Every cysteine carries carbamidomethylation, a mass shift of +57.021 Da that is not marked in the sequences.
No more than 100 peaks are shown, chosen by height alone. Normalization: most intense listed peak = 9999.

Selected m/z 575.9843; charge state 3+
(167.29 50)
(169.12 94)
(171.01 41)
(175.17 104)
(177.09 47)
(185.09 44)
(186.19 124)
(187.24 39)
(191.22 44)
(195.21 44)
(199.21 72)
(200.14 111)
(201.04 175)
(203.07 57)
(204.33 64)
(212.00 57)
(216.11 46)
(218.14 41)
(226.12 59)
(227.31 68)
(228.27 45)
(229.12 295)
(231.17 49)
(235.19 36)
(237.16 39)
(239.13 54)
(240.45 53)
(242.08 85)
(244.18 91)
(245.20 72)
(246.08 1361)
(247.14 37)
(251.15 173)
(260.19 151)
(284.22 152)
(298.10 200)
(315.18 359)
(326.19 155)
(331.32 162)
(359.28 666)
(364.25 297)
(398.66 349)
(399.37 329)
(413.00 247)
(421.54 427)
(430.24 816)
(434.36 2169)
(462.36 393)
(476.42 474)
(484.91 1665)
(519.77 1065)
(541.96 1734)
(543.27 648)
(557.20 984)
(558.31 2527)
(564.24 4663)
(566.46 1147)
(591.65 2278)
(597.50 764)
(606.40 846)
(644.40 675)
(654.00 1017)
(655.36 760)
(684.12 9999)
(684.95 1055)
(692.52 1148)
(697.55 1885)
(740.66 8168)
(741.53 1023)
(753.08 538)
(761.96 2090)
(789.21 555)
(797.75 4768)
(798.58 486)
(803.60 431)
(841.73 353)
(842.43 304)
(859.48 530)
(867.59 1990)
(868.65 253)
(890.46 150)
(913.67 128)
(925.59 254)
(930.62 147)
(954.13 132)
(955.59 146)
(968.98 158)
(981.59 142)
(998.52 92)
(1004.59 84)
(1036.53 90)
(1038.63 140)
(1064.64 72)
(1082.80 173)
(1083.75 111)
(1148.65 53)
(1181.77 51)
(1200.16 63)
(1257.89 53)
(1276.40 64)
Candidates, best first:
1. ANESLENTPNLLAVLK: 0.99
Mods: none; Monoisotopic mass: 1724.9309 Da; Share of listed intensity explained: 41%; Bond coverage: 7 of 15; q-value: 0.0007; Protein match: Uncharacterized protein SAV1226 (SAV1226, Q99UP2); Location: 164-179; Species: Staphylococcus aureus; Measured neutral mass: 1724.931 Da; Order taken from the database: A1-E3, S4-L5, P9-L11, L12-A13, V14-K16
Ions assigned: b13 2+ (684.12) | y8 2+ (434.36) | y14-H2O 2+ (761.96) | y8 (867.59) | y13-H2O 2+ (697.55) | y10 2+ (541.96) | y9 2+ (484.91) | y12-H2O 2+ (654.00) | y11 2+ (606.40) | y4 or b8 2+ (430.24) | y11-H2O 2+ (597.50) | b6 (644.40) | y3 (359.28) | y5 (543.27) | b8 (859.48) | b3 (315.18) | b8-NH3 (842.43) | y8 isotope (868.65) | b3-NH3 (298.10)

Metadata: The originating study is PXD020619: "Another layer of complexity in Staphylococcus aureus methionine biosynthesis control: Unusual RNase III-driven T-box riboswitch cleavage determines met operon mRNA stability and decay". This sample is of Staphylococcus aureus subsp. aureus str. Newman origin. Experimental condition: strain: Newman; material: cells; medium: chemically defined medium without methionine; treatment: methionine addition after methionine deprivation; dose: 10 mM methionine. The sample was digested using trypsin. The fragment scans are low resolution (about ±0.5 m/z).